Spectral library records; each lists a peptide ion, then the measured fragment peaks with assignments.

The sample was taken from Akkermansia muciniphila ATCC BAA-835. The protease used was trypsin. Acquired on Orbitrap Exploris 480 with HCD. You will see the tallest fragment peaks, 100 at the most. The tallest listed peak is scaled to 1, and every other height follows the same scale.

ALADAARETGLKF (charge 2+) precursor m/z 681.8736
peak_mz = 101.108 I = 0.011 assignment = Imm-K
peak_mz = 112.618 I = 0.014
peak_mz = 115.733 I = 0.013
peak_mz = 118.845 I = 0.038
peak_mz = 118.955 I = 0.012
peak_mz = 120.081 I = 0.034 assignment = Imm-F
peak_mz = 129.102 I = 0.940
peak_mz = 130.961 I = 0.011
peak_mz = 147.113 I = 0.031
peak_mz = 155.082 I = 0.013
peak_mz = 157.133 I = 0.445 assignment = a2
peak_mz = 166.086 I = 0.019 assignment = y1
peak_mz = 185.128 I = 0.310 assignment = b2
peak_mz = 216.926 I = 0.011
peak_mz = 234.441 I = 0.010
peak_mz = 242.187 I = 0.034 assignment = internal LK
peak_mz = 256.165 I = 0.061 assignment = b3
peak_mz = 258.107 I = 0.017 assignment = internal ADA
peak_mz = 277.154 I = 0.061 assignment = y2-NH3
peak_mz = 294.181 I = 0.300 assignment = y2
peak_mz = 299.208 I = 0.011 assignment = internal GLK
peak_mz = 300.153 I = 0.018 assignment = internal LAD
peak_mz = 329.144 I = 0.018 assignment = internal ADAA
peak_mz = 371.191 I = 0.051 assignment = b4
peak_mz = 407.264 I = 0.018 assignment = y3
peak_mz = 414.239 I = 0.010
peak_mz = 442.226 I = 0.014 assignment = b5
peak_mz = 445.334 I = 0.011
peak_mz = 464.284 I = 0.021 assignment = y4
peak_mz = 479.789 I = 0.011
peak_mz = 496.779 I = 0.069 assignment = y9 2+
peak_mz = 516.784 I = 0.014
peak_mz = 521.291 I = 0.016
peak_mz = 554.293 I = 0.040 assignment = y10 2+
peak_mz = 554.788 I = 0.015
peak_mz = 565.336 I = 0.037 assignment = y5
peak_mz = 586.302 I = 0.011
peak_mz = 589.810 I = 0.101 assignment = y11 2+
peak_mz = 599.339 I = 0.013 assignment = b12 2+
peak_mz = 608.340 I = 0.139
peak_mz = 613.886 I = 0.011
peak_mz = 646.357 I = 0.061 assignment = y12 2+
peak_mz = 663.861 I = 0.026
peak_mz = 664.354 I = 0.021
peak_mz = 669.363 I = 0.036 assignment = b7
peak_mz = 672.866 I = 0.120 assignment = parent-H2O 2+
peak_mz = 685.398 I = 0.040
peak_mz = 699.385 I = 0.051
peak_mz = 701.328 I = 0.019
peak_mz = 756.436 I = 0.061
peak_mz = 770.424 I = 0.022
peak_mz = 772.360 I = 0.015
peak_mz = 798.406 I = 0.068 assignment = b8
peak_mz = 803.452 I = 0.015
peak_mz = 814.417 I = 0.022
peak_mz = 827.476 I = 0.092
peak_mz = 850.474 I = 0.024 assignment = y7
peak_mz = 855.426 I = 0.015
peak_mz = 857.438 I = 0.019
peak_mz = 871.463 I = 0.020 assignment = a9
peak_mz = 872.965 I = 0.011
peak_mz = 885.442 I = 0.093
peak_mz = 899.455 I = 0.079 assignment = b9
peak_mz = 900.470 I = 0.022
peak_mz = 912.458 I = 0.012
peak_mz = 921.519 I = 0.061 assignment = y8
peak_mz = 928.477 I = 0.013
peak_mz = 942.499 I = 0.130
peak_mz = 956.479 I = 0.248 assignment = b10
peak_mz = 958.537 I = 0.012
peak_mz = 974.501 I = 0.012
peak_mz = 992.550 I = 0.104 assignment = y9
peak_mz = 995.538 I = 0.011
peak_mz = 998.529 I = 0.052
peak_mz = 1013.539 I = 0.294
peak_mz = 1023.530 I = 0.014
peak_mz = 1041.571 I = 0.352 assignment = a11
peak_mz = 1051.554 I = 0.028 assignment = b11-H2O
peak_mz = 1069.563 I = 1.000 assignment = b11
peak_mz = 1086.589 I = 0.049
peak_mz = 1107.586 I = 0.134 assignment = y10
peak_mz = 1161.581 I = 0.020 assignment = y11-NH3
peak_mz = 1178.618 I = 0.312 assignment = y11
peak_mz = 1197.666 I = 0.037 assignment = b12
Posterior probability: 99%

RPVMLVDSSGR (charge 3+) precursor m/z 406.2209
peak_mz = 101.071 I = 0.146
peak_mz = 102.055 I = 0.027
peak_mz = 104.053 I = 0.126 assignment = Imm-M
peak_mz = 110.071 I = 0.108
peak_mz = 112.087 I = 0.032 assignment = Imm-R-NH3
peak_mz = 120.081 I = 0.028
peak_mz = 129.102 I = 0.064
peak_mz = 130.086 I = 0.080
peak_mz = 136.075 I = 0.077
peak_mz = 138.092 I = 0.026
peak_mz = 141.103 I = 0.020
peak_mz = 147.113 I = 0.023
peak_mz = 155.118 I = 0.045
peak_mz = 157.095 I = 0.037
peak_mz = 157.110 I = 0.022 assignment = y1-H2O
peak_mz = 158.092 I = 0.053 assignment = y1-NH3
peak_mz = 169.097 I = 0.019
peak_mz = 173.128 I = 0.058
peak_mz = 175.072 I = 0.038 assignment = internal SS
peak_mz = 175.105 I = 0.036
peak_mz = 175.122 I = 0.153 assignment = y1
peak_mz = 177.069 I = 0.036
peak_mz = 182.129 I = 0.121
peak_mz = 183.113 I = 0.402
peak_mz = 185.091 I = 0.047
peak_mz = 185.164 I = 0.039
peak_mz = 187.109 I = 0.021
peak_mz = 200.139 I = 0.121
peak_mz = 201.123 I = 0.030
peak_mz = 203.066 I = 0.026 assignment = internal DS
peak_mz = 203.103 I = 0.065
peak_mz = 205.065 I = 0.023
peak_mz = 210.124 I = 0.039
peak_mz = 211.108 I = 0.027
peak_mz = 215.107 I = 0.042
peak_mz = 222.113 I = 0.078
peak_mz = 232.075 I = 0.039
peak_mz = 232.141 I = 0.046 assignment = y2
peak_mz = 251.104 I = 0.025
peak_mz = 254.162 I = 0.024 assignment = b2
peak_mz = 272.089 I = 0.020
peak_mz = 272.172 I = 0.044
peak_mz = 278.655 I = 0.030
peak_mz = 279.098 I = 0.022
peak_mz = 288.102 I = 0.019
peak_mz = 302.147 I = 0.043 assignment = y3-NH3
peak_mz = 306.159 I = 0.159
peak_mz = 309.815 I = 0.035
peak_mz = 311.170 I = 0.022
peak_mz = 312.155 I = 0.032
peak_mz = 319.173 I = 0.131 assignment = y3
peak_mz = 325.234 I = 0.020 assignment = a3
peak_mz = 333.123 I = 0.027
peak_mz = 333.679 I = 0.030
peak_mz = 334.172 I = 0.063
peak_mz = 353.230 I = 0.254 assignment = b3
peak_mz = 370.720 I = 0.055
peak_mz = 386.239 I = 0.024
peak_mz = 388.196 I = 0.029 assignment = y4-H2O
peak_mz = 388.522 I = 0.024
peak_mz = 389.181 I = 0.034 assignment = y4-NH3
peak_mz = 394.189 I = 0.165
peak_mz = 400.199 I = 0.152
peak_mz = 412.223 I = 0.027
peak_mz = 426.193 I = 0.028
peak_mz = 435.707 I = 0.023
peak_mz = 443.219 I = 0.371
peak_mz = 444.713 I = 0.173
peak_mz = 455.710 I = 0.019
peak_mz = 456.276 I = 0.157 assignment = a4
peak_mz = 464.217 I = 0.034
peak_mz = 477.227 I = 0.032
peak_mz = 484.270 I = 0.702 assignment = b4
peak_mz = 495.236 I = 0.104
peak_mz = 497.304 I = 0.026
peak_mz = 503.221 I = 0.110 assignment = y5-H2O
peak_mz = 504.210 I = 0.046 assignment = y5-NH3
peak_mz = 515.226 I = 0.042
peak_mz = 521.231 I = 1.000 assignment = y5
peak_mz = 532.256 I = 0.038
peak_mz = 556.302 I = 0.223
peak_mz = 569.359 I = 0.395 assignment = a5
peak_mz = 597.354 I = 0.815 assignment = b5
peak_mz = 602.283 I = 0.050
peak_mz = 610.385 I = 0.025
peak_mz = 611.390 I = 0.037
peak_mz = 620.300 I = 0.258 assignment = y6
peak_mz = 643.270 I = 0.056
peak_mz = 643.386 I = 0.021
peak_mz = 644.286 I = 0.027
peak_mz = 667.334 I = 0.043
peak_mz = 668.441 I = 0.038
peak_mz = 669.435 I = 0.025
peak_mz = 684.363 I = 0.134
peak_mz = 696.425 I = 0.051 assignment = b6
peak_mz = 733.385 I = 0.052 assignment = y7
peak_mz = 770.342 I = 0.047
peak_mz = 787.370 I = 0.246
peak_mz = 811.453 I = 0.038 assignment = b7
peak_mz = 888.418 I = 0.055
Posterior probability: 99%

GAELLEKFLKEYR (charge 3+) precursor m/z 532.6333
peak_mz = 101.071 I = 0.775 assignment = a2
peak_mz = 102.055 I = 0.426 assignment = Imm-E
peak_mz = 110.071 I = 0.020
peak_mz = 120.081 I = 0.058 assignment = Imm-F
peak_mz = 129.066 I = 0.725 assignment = b2
peak_mz = 129.102 I = 0.403
peak_mz = 143.117 I = 0.016
peak_mz = 173.092 I = 0.086 assignment = internal AE-CO
peak_mz = 175.119 I = 0.098 assignment = y1
peak_mz = 197.129 I = 0.061
peak_mz = 199.181 I = 0.129 assignment = internal LL-CO
peak_mz = 201.087 I = 0.076 assignment = internal AE
peak_mz = 215.139 I = 0.193 assignment = internal EL-CO
peak_mz = 225.122 I = 0.019 assignment = internal EL-H2O
peak_mz = 227.177 I = 0.074 assignment = internal LL
peak_mz = 230.114 I = 0.045 assignment = a3
peak_mz = 240.134 I = 0.167 assignment = internal EK-H2O
peak_mz = 243.134 I = 0.185 assignment = internal EL
peak_mz = 246.156 I = 0.023
peak_mz = 258.109 I = 0.415 assignment = b3
peak_mz = 258.145 I = 0.056 assignment = internal EK
peak_mz = 272.166 I = 0.019
peak_mz = 289.650 I = 0.021 assignment = y4-NH3 2+
peak_mz = 298.165 I = 0.054 assignment = y4 2+
peak_mz = 314.173 I = 0.016 assignment = internal AEL
peak_mz = 325.188 I = 0.022
peak_mz = 326.172 I = 0.017
peak_mz = 338.181 I = 0.379 assignment = y2
peak_mz = 343.198 I = 0.045
peak_mz = 354.707 I = 0.030 assignment = y5 2+
peak_mz = 356.220 I = 0.064 assignment = internal ELL
peak_mz = 371.182 I = 0.073
peak_mz = 371.239 I = 0.025
peak_mz = 372.195 I = 0.017
peak_mz = 374.195 I = 0.019
peak_mz = 382.703 I = 0.028
peak_mz = 383.203 I = 0.055
peak_mz = 389.256 I = 0.016 assignment = internal KFL
peak_mz = 405.212 I = 0.028 assignment = internal EKF
peak_mz = 409.235 I = 0.046
peak_mz = 428.242 I = 0.080 assignment = y6 2+
peak_mz = 430.747 I = 0.016
peak_mz = 439.254 I = 0.022
peak_mz = 446.932 I = 0.043 assignment = y10 3+
peak_mz = 447.267 I = 0.061 assignment = y10 3+ iso1
peak_mz = 456.282 I = 0.017 assignment = a5
peak_mz = 467.224 I = 0.276 assignment = y3
peak_mz = 477.936 I = 0.025
peak_mz = 483.776 I = 0.024 assignment = y7-NH3 2+
peak_mz = 483.942 I = 0.389
peak_mz = 484.276 I = 0.472 assignment = b5
peak_mz = 485.264 I = 0.034 assignment = internal ELLE
peak_mz = 489.946 I = 0.051 assignment = y11 3+
peak_mz = 490.283 I = 0.059 assignment = y11 3+ iso1
peak_mz = 492.288 I = 0.409 assignment = y7 2+
peak_mz = 500.287 I = 0.023
peak_mz = 501.954 I = 0.025
peak_mz = 513.622 I = 0.068 assignment = y12 3+
peak_mz = 513.959 I = 0.105 assignment = y12 3+ iso1
peak_mz = 518.293 I = 0.074
peak_mz = 520.953 I = 0.041
peak_mz = 526.626 I = 0.027 assignment = parent-H2O 3+
peak_mz = 543.326 I = 0.046
peak_mz = 546.287 I = 0.016
peak_mz = 547.806 I = 0.203 assignment = y8-H2O 2+
peak_mz = 556.809 I = 0.446 assignment = y8 2+
peak_mz = 595.321 I = 0.407 assignment = y4
peak_mz = 604.348 I = 0.019 assignment = y9-H2O 2+
peak_mz = 604.840 I = 0.038 assignment = y9-NH3 2+
peak_mz = 613.351 I = 1.000 assignment = y9 2+
peak_mz = 631.381 I = 0.072
peak_mz = 646.390 I = 0.019
peak_mz = 661.383 I = 0.041 assignment = y10-NH3 2+
peak_mz = 668.337 I = 0.020
peak_mz = 669.893 I = 0.859 assignment = y10 2+
peak_mz = 670.749 I = 0.016
peak_mz = 708.404 I = 0.331 assignment = y5
peak_mz = 713.428 I = 0.024
peak_mz = 716.401 I = 0.024
peak_mz = 725.410 I = 0.289 assignment = y11-H2O 2+
peak_mz = 725.911 I = 0.302 assignment = y11-H2O 2+ iso1
peak_mz = 734.414 I = 0.628 assignment = y11 2+
peak_mz = 735.931 I = 0.024
peak_mz = 739.922 I = 0.016
peak_mz = 742.418 I = 0.040
peak_mz = 744.462 I = 0.026
peak_mz = 760.430 I = 0.029
peak_mz = 775.425 I = 0.019
peak_mz = 855.474 I = 0.574 assignment = y6
peak_mz = 870.495 I = 0.022
peak_mz = 888.492 I = 0.078 assignment = b8
peak_mz = 954.632 I = 0.017
peak_mz = 983.570 I = 0.239 assignment = y7
peak_mz = 1001.601 I = 0.042
peak_mz = 1094.630 I = 0.019
peak_mz = 1095.600 I = 0.016
peak_mz = 1112.611 I = 0.165 assignment = y8
peak_mz = 1114.607 I = 0.027
peak_mz = 1130.645 I = 0.020
peak_mz = 1225.702 I = 0.042 assignment = y9
Posterior probability: 99%

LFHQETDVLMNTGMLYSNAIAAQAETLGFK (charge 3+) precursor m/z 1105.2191
peak_mz = 104.053 I = 0.137 assignment = Imm-M
peak_mz = 110.072 I = 0.080 assignment = Imm-H
peak_mz = 120.081 I = 0.157 assignment = Imm-F
peak_mz = 129.102 I = 0.234 assignment = y1-H2O
peak_mz = 136.076 I = 0.161 assignment = Imm-Y
peak_mz = 147.113 I = 0.106 assignment = y1
peak_mz = 175.120 I = 0.111
peak_mz = 273.120 I = 0.149 assignment = internal NTG
peak_mz = 351.202 I = 0.244 assignment = y3
peak_mz = 376.183 I = 0.083
peak_mz = 385.257 I = 0.073
peak_mz = 398.218 I = 0.099 assignment = b3
peak_mz = 399.223 I = 0.099
peak_mz = 433.210 I = 0.086
peak_mz = 436.184 I = 0.122 assignment = internal YSNA
peak_mz = 464.288 I = 0.077 assignment = y4
peak_mz = 482.309 I = 0.718
peak_mz = 526.276 I = 0.074 assignment = b4
peak_mz = 546.292 I = 0.117
peak_mz = 549.265 I = 0.067
peak_mz = 565.335 I = 0.158 assignment = y5
peak_mz = 655.322 I = 0.087 assignment = b5
peak_mz = 694.376 I = 0.114 assignment = y6
peak_mz = 715.348 I = 0.106 assignment = b12 2+
peak_mz = 721.846 I = 0.077
peak_mz = 725.846 I = 0.089
peak_mz = 734.844 I = 0.213 assignment = b13-H2O 2+
peak_mz = 743.858 I = 0.128 assignment = b13 2+
peak_mz = 744.354 I = 0.211 assignment = b13 2+ iso1
peak_mz = 756.385 I = 0.068
peak_mz = 765.417 I = 0.258 assignment = y7
peak_mz = 775.404 I = 0.137
peak_mz = 800.872 I = 0.096 assignment = b14-NH3 2+
peak_mz = 809.378 I = 0.112 assignment = b14 2+
peak_mz = 857.410 I = 0.141 assignment = b15-NH3 2+
peak_mz = 871.397 I = 0.244 assignment = b7
peak_mz = 875.466 I = 0.085 assignment = y8-H2O
peak_mz = 876.460 I = 0.104 assignment = y8-NH3
peak_mz = 893.472 I = 0.299 assignment = y8
peak_mz = 949.204 I = 0.086
peak_mz = 949.481 I = 0.070
peak_mz = 952.456 I = 0.077 assignment = b8-H2O
peak_mz = 964.506 I = 0.527 assignment = y9
peak_mz = 970.464 I = 0.385 assignment = b8
peak_mz = 989.506 I = 0.076
peak_mz = 992.506 I = 0.118
peak_mz = 1018.536 I = 0.103 assignment = y10-NH3
peak_mz = 1035.549 I = 1.000 assignment = y10
peak_mz = 1054.585 I = 0.074
peak_mz = 1055.535 I = 0.068
peak_mz = 1075.020 I = 0.097
peak_mz = 1082.147 I = 0.092
peak_mz = 1082.640 I = 0.156
peak_mz = 1083.165 I = 0.087
peak_mz = 1083.540 I = 0.586 assignment = b9
peak_mz = 1083.993 I = 0.223
peak_mz = 1087.559 I = 0.070
peak_mz = 1090.571 I = 0.093
peak_mz = 1091.551 I = 0.140
peak_mz = 1093.551 I = 0.114
peak_mz = 1096.078 I = 0.074
peak_mz = 1096.567 I = 0.126
peak_mz = 1099.247 I = 0.142
peak_mz = 1131.649 I = 0.071
peak_mz = 1132.591 I = 0.085
peak_mz = 1140.174 I = 0.077
peak_mz = 1140.637 I = 0.082
peak_mz = 1148.625 I = 0.520 assignment = y11
peak_mz = 1154.582 I = 0.083
peak_mz = 1175.586 I = 0.078 assignment = b21 2+
peak_mz = 1191.582 I = 0.072
peak_mz = 1192.595 I = 0.162
peak_mz = 1193.589 I = 0.280
peak_mz = 1214.594 I = 0.282 assignment = b10
peak_mz = 1219.649 I = 0.177 assignment = y12
peak_mz = 1223.638 I = 0.070
peak_mz = 1240.183 I = 0.111
peak_mz = 1240.707 I = 0.084
peak_mz = 1297.727 I = 0.090
peak_mz = 1298.680 I = 0.081
peak_mz = 1303.649 I = 0.086
peak_mz = 1304.651 I = 0.114
peak_mz = 1317.681 I = 0.096
peak_mz = 1320.659 I = 0.135
peak_mz = 1321.659 I = 0.215 assignment = y25-NH3 2+
peak_mz = 1328.635 I = 0.090 assignment = b11
peak_mz = 1333.709 I = 0.225 assignment = y13
peak_mz = 1365.695 I = 0.077
peak_mz = 1368.687 I = 0.088
peak_mz = 1370.686 I = 0.099
peak_mz = 1376.769 I = 0.122
peak_mz = 1403.731 I = 0.078 assignment = y14-NH3
peak_mz = 1420.737 I = 0.371 assignment = y14
peak_mz = 1434.735 I = 0.159
peak_mz = 1486.717 I = 0.091 assignment = b13
peak_mz = 1548.760 I = 0.080
peak_mz = 1549.776 I = 0.178
peak_mz = 1550.764 I = 0.212
peak_mz = 1583.821 I = 0.215 assignment = y15
peak_mz = 1617.746 I = 0.090 assignment = b14
Posterior probability: 99%